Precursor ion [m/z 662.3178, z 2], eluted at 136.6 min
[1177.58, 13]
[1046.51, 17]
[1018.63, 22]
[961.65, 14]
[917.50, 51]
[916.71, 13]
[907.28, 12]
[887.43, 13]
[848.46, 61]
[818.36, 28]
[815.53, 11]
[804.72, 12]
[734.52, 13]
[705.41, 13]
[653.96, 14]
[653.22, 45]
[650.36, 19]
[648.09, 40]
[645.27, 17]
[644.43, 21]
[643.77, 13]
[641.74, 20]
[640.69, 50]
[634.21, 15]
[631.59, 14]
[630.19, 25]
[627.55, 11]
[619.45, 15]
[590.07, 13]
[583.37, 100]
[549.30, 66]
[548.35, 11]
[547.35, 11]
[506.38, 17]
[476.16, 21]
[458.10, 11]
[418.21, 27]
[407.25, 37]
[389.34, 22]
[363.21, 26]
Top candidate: [Carbamyl]-DFGLNDIVEMK (good, 90%)
Mods: carbamylation on the N-terminus
Chemical formula: C57H90N14O20S
Monoisotopic mass: 1322.6177 Da
Share of listed intensity explained: 51%
Bonds covered: 10 of 10
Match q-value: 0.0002
Precursor neutral mass: 1322.621 Da
Order not shown by the fragments: none
Interpreted peaks:
m/z 363.21: b3
m/z 407.25: y3
m/z 476.16: b4
m/z 506.38: y4
m/z 583.37: y10++
m/z 619.45: y5
m/z 653.22: precursor-H2O++
m/z 705.41: b6
m/z 734.52: y6
m/z 818.36: b7
m/z 848.46: y7
m/z 917.50: b8
m/z 961.65: y8
m/z 1018.63: y9
m/z 1046.51: b9
m/z 1177.58: b10

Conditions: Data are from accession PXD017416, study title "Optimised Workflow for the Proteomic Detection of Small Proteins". The sample was prepared from Bacillus subtilis subsp. subtilis str. 168. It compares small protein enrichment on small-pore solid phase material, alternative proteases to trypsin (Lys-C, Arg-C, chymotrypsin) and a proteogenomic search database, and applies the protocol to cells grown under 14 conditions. Sample details: strain: 168 trp+; material: cells; extract: Lys-C digest; method: LTQ Orbitrap Elite, CID. Enzyme: trypsin. Fragmentation by CID. Low-resolution MS/MS; allow 0.5 m/z on fragment masses.